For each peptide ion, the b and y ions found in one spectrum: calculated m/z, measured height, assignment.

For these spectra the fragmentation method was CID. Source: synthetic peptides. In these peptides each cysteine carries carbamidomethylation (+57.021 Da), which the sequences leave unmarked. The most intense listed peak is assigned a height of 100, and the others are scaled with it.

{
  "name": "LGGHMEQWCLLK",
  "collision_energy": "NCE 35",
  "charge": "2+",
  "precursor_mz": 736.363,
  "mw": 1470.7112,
  "mzs": [228.134, 260.197, 365.193, 373.281, 470.211, 488.750, 496.234, 533.312, 550.226, 554.270, 606.768, 622.799, 625.276, 651.310, 663.310, 679.821, 719.391, 753.335, 847.449, 939.414, 976.492, 1099.445, 1107.533, 1212.529, 1244.591, 1325.613, 1358.634],
  "intensities": [1, 13, 21, 14, 3, 2, 35, 33, 15, 2, 23, 86, 37, 68, 9, 65, 56, 32, 43, 27, 95, 26, 100, 46, 1, 39, 2],
  "assignment": ["b3+", "y2+", "b4+", "y3+", "b8++", "y7++", "b5+", "y4+", "b9++", "y8++", "b10++", "y9++", "b6+", "y10++", "b11++", "y11++", "y5+", "b7+", "y6+", "b8+", "y7+", "b9+", "y8+", "b10+", "y9+", "b11+", "y11+"]
}

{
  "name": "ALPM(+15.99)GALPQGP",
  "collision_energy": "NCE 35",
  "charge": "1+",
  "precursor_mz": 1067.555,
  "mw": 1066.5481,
  "mzs": [398.203, 486.238, 511.287, 557.275, 639.346, 670.359, 767.412, 883.434, 895.471, 952.492],
  "intensities": [33, 7, 7, 8, 2, 83, 3, 100, 27, 38],
  "assignment": ["y4+", "b5+", "y5+", "b6+", "y7+", "b7+", "b8+", "y9+", "b9+", "b10+"]
}

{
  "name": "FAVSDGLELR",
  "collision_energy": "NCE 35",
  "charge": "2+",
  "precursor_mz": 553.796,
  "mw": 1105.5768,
  "mzs": [175.119, 219.113, 288.203, 318.181, 395.209, 405.213, 417.246, 444.743, 480.261, 520.240, 530.330, 577.262, 587.351, 690.346, 702.378, 789.410, 819.388, 888.479, 932.472, 959.516],
  "intensities": [3, 38, 9, 21, 2, 8, 17, 31, 4, 15, 6, 2, 27, 8, 29, 100, 7, 82, 3, 7],
  "assignment": ["y1+", "b2+", "y2+", "b3+", "y7++", "b4+", "y3+", "y8++", "y9++", "b5+", "y4+", "b6+", "y5+", "b7+", "y6+", "y7+", "b8+", "y8+", "b9+", "y9+"]
}

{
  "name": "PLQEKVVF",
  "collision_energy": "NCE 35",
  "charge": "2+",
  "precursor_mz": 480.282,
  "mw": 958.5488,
  "mzs": [166.086, 211.144, 265.155, 298.674, 339.203, 348.208, 375.213, 397.742, 431.755, 468.245, 492.318, 596.340, 621.361, 695.409, 749.419, 794.477, 862.503],
  "intensities": [70, 9, 8, 3, 11, 6, 7, 92, 1, 8, 8, 7, 14, 15, 28, 100, 3],
  "assignment": ["y1+", "b2+", "y2+", "b5++", "b3+", "b6++", "y6++", "b7++", "y7++", "b4+", "y4+", "b5+", "y5+", "b6+", "y6+", "b7+", "y7+"]
}

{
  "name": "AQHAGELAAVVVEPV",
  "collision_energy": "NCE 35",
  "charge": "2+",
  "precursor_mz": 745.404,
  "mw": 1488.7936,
  "mzs": [215.139, 344.182, 425.214, 443.250, 474.749, 524.283, 542.318, 573.817, 594.263, 638.338, 641.387, 686.865, 707.347, 709.886, 712.424, 778.384, 849.421, 948.490, 1047.558, 1146.627, 1275.669],
  "intensities": [18, 9, 2, 3, 5, 12, 19, 9, 2, 21, 4, 10, 4, 1, 3, 6, 9, 61, 30, 39, 100],
  "assignment": ["y2+", "y3+", "b9++", "y4+", "b10++", "b11++", "y5+", "b12++", "b6+", "b13++", "y6+", "b14++", "b7+", "y14++", "y7+", "b8+", "b9+", "b10+", "b11+", "b12+", "b13+"]
}

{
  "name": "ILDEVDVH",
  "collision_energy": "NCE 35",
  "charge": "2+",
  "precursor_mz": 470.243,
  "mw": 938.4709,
  "mzs": [156.077, 227.175, 255.145, 342.202, 357.159, 370.172, 413.701, 570.313, 598.283, 685.340, 713.310, 826.394],
  "intensities": [3, 28, 10, 8, 5, 7, 9, 2, 8, 7, 100, 7],
  "assignment": ["y1+", "b2+", "y2+", "b3+", "y6++", "y3+", "y7++", "b5+", "y5+", "b6+", "y6+", "y7+"]
}

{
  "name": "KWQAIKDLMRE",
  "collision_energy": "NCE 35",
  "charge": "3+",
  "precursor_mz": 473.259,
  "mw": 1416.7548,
  "mzs": [148.060, 304.162, 314.184, 315.182, 332.160, 396.208, 435.202, 443.240, 452.750, 488.268, 492.287, 514.277, 548.286, 552.298, 627.361, 635.858, 645.337, 663.313, 755.456, 791.408, 904.492, 975.529],
  "intensities": [3, 1, 1, 3, 2, 11, 17, 1, 3, 4, 2, 4, 16, 13, 16, 7, 100, 38, 2, 8, 1, 2],
  "assignment": ["y1+", "y2+", "b5++", "b2+", "y5++", "y6++", "y3+", "b3+", "y7++", "y8++", "b8++", "b4+", "y4+", "y9++", "b5+", "b10++", "y10++", "y5+", "b6+", "y6+", "y7+", "y8+"]
}

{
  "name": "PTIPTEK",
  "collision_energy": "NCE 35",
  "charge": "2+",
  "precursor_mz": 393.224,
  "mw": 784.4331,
  "mzs": [147.113, 199.108, 276.155, 294.174, 312.192, 377.203, 474.256, 510.292, 587.340, 639.335, 688.388],
  "intensities": [5, 33, 2, 36, 10, 3, 100, 2, 92, 7, 50],
  "assignment": ["y1+", "b2+", "y2+", "y5++", "b3+", "y3+", "y4+", "b5+", "y5+", "b6+", "y6+"]
}

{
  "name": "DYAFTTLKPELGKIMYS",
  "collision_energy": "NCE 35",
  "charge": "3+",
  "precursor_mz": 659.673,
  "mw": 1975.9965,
  "mzs": [269.113, 279.098, 350.135, 406.223, 470.742, 497.203, 519.269, 583.318, 583.790, 598.251, 639.860, 641.333, 690.384, 698.354, 699.298, 732.890, 740.908, 789.432, 811.438, 812.383, 814.442, 849.960, 854.953, 936.484, 940.477, 1037.530, 1166.573],
  "intensities": [2, 18, 22, 2, 7, 13, 42, 19, 11, 9, 30, 23, 18, 9, 8, 2, 54, 7, 4, 18, 83, 100, 11, 23, 10, 11, 1],
  "assignment": ["y2+", "b2+", "b3+", "y7++", "b8++", "b4+", "b9++", "y10++", "b10++", "b5+", "y11++", "y5+", "y12++", "y6+", "b6+", "b13++", "y13++", "b14++", "y7+", "b7+", "y14++", "y15++", "b15++", "b16++", "b8+", "b9+", "b10+"]
}